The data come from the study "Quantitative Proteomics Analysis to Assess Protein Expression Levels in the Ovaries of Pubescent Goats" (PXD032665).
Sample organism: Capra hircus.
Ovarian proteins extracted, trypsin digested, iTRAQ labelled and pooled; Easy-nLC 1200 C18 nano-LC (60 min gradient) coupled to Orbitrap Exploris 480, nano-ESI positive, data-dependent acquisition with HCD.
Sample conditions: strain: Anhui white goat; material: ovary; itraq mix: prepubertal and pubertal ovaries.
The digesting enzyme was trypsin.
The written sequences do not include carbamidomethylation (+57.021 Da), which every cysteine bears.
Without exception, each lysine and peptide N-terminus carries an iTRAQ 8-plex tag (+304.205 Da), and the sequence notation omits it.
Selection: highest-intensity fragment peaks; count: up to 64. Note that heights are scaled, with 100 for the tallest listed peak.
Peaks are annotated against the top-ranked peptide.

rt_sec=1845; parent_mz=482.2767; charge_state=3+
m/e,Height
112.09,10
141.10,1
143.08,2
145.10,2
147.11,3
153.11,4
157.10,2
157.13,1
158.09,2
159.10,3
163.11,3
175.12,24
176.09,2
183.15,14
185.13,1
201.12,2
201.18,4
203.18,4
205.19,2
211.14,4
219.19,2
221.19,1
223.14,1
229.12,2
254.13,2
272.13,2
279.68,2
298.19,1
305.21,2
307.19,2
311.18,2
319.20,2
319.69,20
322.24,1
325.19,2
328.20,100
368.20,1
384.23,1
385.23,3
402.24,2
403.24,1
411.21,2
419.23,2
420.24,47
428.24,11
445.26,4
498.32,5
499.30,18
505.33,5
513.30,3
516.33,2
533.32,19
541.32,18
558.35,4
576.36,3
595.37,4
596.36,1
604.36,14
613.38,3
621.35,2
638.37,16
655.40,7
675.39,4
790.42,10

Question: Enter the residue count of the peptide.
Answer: A total of 10 residues.

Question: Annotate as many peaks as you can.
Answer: 175.12: y1 +R, 445.26: y3 +NR, 223.14: y3^2+, 558.35: y4 +L, 279.68: y4^2+, 655.40: y5 +P, 328.20: y5^2+, 513.30: y9^2+, 420.24: b1 +D, 533.32: b2 +L, 604.36: b3 +A, 675.39: b4 +A, 790.42: b5 +D, 158.09: y1-NH3, 428.24: y3-NH3, 541.32: y4-NH3, 638.37: y5-NH3, 319.69: y5-NH3^2+, 505.33: a2, 576.36: a3, 143.08: internal-AA, 157.13: internal-LA-CO, 183.15: internal-PL-CO, 185.13: internal-LA, 211.14: internal-PL, 325.19: internal-PLN, 384.23: internal-LNR, 112.09: Imm-R-NH3

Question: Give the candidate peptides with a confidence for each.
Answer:
#1 DLAADPLNRR 99%